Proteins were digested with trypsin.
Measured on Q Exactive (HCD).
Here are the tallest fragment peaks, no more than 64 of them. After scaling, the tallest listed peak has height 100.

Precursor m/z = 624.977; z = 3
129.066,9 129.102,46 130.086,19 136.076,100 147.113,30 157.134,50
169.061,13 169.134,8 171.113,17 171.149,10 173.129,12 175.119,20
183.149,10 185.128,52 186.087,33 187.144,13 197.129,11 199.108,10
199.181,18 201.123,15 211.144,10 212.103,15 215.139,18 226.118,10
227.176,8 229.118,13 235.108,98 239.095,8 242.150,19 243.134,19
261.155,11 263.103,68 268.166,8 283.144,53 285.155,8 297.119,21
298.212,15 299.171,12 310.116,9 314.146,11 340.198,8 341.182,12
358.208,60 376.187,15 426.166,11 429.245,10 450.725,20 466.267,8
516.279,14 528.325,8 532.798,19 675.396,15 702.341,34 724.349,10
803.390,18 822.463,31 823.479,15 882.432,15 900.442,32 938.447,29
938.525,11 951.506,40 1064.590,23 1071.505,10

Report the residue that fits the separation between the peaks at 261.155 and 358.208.
A gap of 97.053 fits proline (P), residue mass 97.053.

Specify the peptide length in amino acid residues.
18 residues in total.

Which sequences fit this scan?
DFLQGQIGNPTGESAPNK 0.99

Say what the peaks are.
y1 = 147.113 | y2 = 261.155 | y3 = 358.208 | y4 = 429.245 | y5 = 516.279 | y7 = 702.341 | y8 = 803.390 | y9 = 900.442 | y9++ = 450.725 | y11 = 1071.505 | b2 = 263.103 | b3 = 376.187 | y1-H2O = 129.102 | y1-NH3 = 130.086 | y3-H2O = 340.198 | y3-NH3 = 341.182 | y9-H2O = 882.432 | a2 = 235.108 | int. IGN = 285.155 | int. LQG = 299.171 | int. QGQ = 314.146
Likely also present: ALLEFFRPQK [z=2] - b2 = 185.128 | b3 = 298.212 | y4 = 528.325 | y5 = 675.396 | y6 = 822.463 | y7 = 951.506 | y8 = 1064.590